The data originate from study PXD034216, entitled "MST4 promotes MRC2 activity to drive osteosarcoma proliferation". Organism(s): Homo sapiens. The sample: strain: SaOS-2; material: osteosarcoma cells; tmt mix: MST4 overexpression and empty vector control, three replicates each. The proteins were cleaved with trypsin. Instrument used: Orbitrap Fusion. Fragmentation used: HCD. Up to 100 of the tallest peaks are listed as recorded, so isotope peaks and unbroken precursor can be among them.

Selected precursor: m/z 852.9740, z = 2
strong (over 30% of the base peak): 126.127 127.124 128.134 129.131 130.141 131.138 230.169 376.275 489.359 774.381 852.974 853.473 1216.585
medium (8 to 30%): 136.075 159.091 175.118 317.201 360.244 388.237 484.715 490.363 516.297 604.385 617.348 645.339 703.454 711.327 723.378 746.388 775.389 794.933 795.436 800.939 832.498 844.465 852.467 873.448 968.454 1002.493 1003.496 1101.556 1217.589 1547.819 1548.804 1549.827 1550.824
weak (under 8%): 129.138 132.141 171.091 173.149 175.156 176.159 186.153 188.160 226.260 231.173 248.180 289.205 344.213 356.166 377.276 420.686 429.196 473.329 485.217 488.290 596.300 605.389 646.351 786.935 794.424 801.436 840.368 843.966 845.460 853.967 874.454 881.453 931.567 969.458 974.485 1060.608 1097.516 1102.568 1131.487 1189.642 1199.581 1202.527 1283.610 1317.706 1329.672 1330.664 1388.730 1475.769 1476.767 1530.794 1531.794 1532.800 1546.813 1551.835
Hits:
1. [TMT6plex]-SAQEEVEVDIK[TMT6plex] | 99%
Modified residues: a TMT 6/10/11-plex tag on the N-terminus and a TMT 6/10/11-plex tag on K11 | Formula: C68[13C]8H127N15[15N]2O26 | Monoisotopic mass: 1703.9347 Da | Precursor error: -0.7 ppm | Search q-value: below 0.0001 | Protein: Mitotic deacetylase-associated SANT domain protein (MIDEAS, Q6PJG2) | Position in protein: 898-908 | Neutral mass: 1703.933 Da | Order taken from the database: none
Fragment assignments: reporter 126.127, reporter 127.124, reporter 128.134, reporter 129.131, reporter 129.138, reporter 130.141, reporter 131.138, reporter isotope 132.141, cleaved tag 230.169, cleaved tag isotope 231.173, a1 289.205, b1 317.201, a2 360.244, y1 376.275, y1 isotope 377.276, b2 388.237, y2 489.359, y2 isotope 490.363, b3 516.297, y3 604.385, y3 isotope 605.389, a4 617.348, b4 645.339, y4 703.454, a5 746.388, b5 774.381, b5 isotope 775.389, y5 832.498, precursor-H2O^2 843.966, precursor-NH3^2 844.465, a6 845.460, precursor^2 852.974, precursor^2 isotope 853.473, precursor^2 2nd isotope 853.967, b6 873.448, b6 isotope 874.454, y6 931.567, b7 1002.493, b7 isotope 1003.496, y7 1060.608, b8 1101.556, b8 isotope 1102.568, y8 1189.642, b9 1216.585, b9 isotope 1217.589, y9 1317.706, b10 1329.672